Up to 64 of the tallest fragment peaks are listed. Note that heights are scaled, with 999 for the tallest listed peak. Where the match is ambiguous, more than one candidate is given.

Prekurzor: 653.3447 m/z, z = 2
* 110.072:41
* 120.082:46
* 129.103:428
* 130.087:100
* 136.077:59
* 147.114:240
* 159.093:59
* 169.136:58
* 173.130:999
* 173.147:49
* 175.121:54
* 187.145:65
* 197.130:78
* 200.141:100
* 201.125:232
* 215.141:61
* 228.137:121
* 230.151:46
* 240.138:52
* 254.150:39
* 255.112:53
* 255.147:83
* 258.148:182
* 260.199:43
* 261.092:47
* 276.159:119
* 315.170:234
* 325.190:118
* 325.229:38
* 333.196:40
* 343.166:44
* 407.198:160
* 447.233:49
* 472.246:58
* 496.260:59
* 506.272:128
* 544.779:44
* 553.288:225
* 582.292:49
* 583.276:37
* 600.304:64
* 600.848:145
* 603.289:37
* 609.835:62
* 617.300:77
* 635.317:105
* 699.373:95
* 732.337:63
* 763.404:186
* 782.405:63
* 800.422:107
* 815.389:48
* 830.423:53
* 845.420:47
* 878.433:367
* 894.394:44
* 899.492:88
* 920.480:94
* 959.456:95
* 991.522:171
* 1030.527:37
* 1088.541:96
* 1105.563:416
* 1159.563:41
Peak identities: y1 +K 147.11 | y2 +E 276.16 | y3 +M 407.20 | y4 +V 506.27 | y5 +E 635.32 | y6 +K 763.40 | y7 +D 878.43 | y8 +L 991.52 | y8^2+ 496.26 | y9 +N 1105.56 | y9^2+ 553.29 | y10^2+ +I 609.84 | b2 +SI 201.13 | b3 +N 315.17 | b7 800.42 | b8 +V 899.49 | b9 +M 1030.53 | b10 +E 1159.56 | y1-18 129.10 | y1-17 130.09 | y2-18 258.15 | y5-18 617.30 | y9-17 1088.54 | y9-17^2+ 544.78 | b7-18 782.41 | a2 173.13 | internal IN-28 200.14 | internal IN 228.14 | internal ME 261.09 | internal NLD 343.17 | internal DKEV 472.25
Top candidate: SINLDKEVMEK (confidence 0.99)
Mods: none; Molecular formula: C55H96N14O20S; Monoisotopic mass: 1304.6646 Da; Precursor error: +7.8 ppm; Backbone bonds with an ion: 10 of 10; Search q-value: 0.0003

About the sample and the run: Enzymatic digestion was performed using trypsin. Instrument and fragmentation method: Orbitrap Fusion Lumos, HCD.